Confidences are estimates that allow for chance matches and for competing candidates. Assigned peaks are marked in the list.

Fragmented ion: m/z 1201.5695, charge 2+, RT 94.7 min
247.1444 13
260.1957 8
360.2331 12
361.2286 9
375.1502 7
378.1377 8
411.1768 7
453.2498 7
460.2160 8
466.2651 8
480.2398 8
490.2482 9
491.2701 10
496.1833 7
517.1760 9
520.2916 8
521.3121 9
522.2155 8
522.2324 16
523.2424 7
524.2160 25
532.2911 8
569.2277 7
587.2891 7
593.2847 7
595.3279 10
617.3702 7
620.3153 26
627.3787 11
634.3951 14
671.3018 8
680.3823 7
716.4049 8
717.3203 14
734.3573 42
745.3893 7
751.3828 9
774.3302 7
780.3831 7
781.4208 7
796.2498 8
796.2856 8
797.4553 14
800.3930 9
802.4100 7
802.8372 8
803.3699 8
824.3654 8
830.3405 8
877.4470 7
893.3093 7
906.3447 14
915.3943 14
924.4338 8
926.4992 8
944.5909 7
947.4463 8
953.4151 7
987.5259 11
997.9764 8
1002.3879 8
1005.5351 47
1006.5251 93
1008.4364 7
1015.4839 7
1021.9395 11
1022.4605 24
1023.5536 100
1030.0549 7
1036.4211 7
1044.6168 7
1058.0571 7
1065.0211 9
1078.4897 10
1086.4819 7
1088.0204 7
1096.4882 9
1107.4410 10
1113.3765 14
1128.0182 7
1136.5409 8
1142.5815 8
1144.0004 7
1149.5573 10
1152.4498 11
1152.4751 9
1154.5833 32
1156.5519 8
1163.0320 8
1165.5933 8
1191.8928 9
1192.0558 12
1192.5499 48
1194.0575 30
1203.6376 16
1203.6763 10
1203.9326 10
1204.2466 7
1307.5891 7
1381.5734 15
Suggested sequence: no reliable match
Observed mass: 2401.124 Da

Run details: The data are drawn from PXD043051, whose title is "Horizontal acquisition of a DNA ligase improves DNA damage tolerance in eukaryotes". The sample originates from Adineta vaga. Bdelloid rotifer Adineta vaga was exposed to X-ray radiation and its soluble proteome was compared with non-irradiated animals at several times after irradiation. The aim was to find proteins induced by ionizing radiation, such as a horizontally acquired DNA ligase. Soluble protein extraction by Dounce lysis, dialysis, FASP tryptic digestion, nanoUHPLC (C18 25 cm) on timsTOF Pro (Bruker) nanoLC-MS/MS. Digestion: trypsin. Instrument: timsTOF Pro.